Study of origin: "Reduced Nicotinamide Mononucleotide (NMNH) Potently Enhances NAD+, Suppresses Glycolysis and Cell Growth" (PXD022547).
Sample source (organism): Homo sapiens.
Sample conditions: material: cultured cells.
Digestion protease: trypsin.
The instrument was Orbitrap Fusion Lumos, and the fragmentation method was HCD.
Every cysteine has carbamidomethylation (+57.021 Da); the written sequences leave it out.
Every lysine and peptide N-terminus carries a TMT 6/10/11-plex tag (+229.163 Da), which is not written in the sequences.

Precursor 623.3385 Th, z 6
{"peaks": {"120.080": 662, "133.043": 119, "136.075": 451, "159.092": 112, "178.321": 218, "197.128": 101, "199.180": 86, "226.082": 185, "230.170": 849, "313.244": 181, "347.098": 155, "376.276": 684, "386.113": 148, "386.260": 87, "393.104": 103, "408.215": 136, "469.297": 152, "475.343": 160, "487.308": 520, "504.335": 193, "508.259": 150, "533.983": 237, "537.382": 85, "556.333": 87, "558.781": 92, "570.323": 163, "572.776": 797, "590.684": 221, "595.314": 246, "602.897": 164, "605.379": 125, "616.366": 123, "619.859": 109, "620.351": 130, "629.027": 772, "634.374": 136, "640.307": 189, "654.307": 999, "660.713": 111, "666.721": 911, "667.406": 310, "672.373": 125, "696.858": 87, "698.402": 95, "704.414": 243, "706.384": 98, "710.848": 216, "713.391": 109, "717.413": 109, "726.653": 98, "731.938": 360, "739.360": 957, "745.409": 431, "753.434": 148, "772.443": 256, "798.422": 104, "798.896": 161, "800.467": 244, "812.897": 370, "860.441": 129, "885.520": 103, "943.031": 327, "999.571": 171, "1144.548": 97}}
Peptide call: GRQEDAEEYLGFILN(+0.98)GLHEEMLNLKK
Conf.: very strong, 98%
Molecular formula: C158[13C]12H271N38[15N]3O50S | Calculated monoisotopic mass: 3733.9958 Da | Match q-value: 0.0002 | Protein match: Ubiquitin carboxyl-terminal hydrolase 10 (USP10, Q14694) | Precursor neutral mass: 3733.987 Da | Stretches of unproven order: G1-D5, A6-E7, G16-L17, L22-K25
Annotated peaks:
120.080,F immonium
136.075,Y immonium
230.170,whole tag
376.276,y1
408.215,b5^2+
508.259,b7^2+
533.983,y9^3+
537.382,y5^2+
572.776,b8^2+
590.684,y11^3+
602.897,y6^2+
629.027,y12^3+
654.307,b9^2+
666.721,y13^3+
704.414,y14^3+
710.848,b10^2+
731.938,y8^2+
739.360,b11^2+
753.434,y15^3+
772.443,y16^3+
800.467,y9^2+
812.897,b12^2+
860.441,b13-H2O^2+
885.520,y11^2+
943.031,y12^2+
999.571,y13^2+
1144.548,b8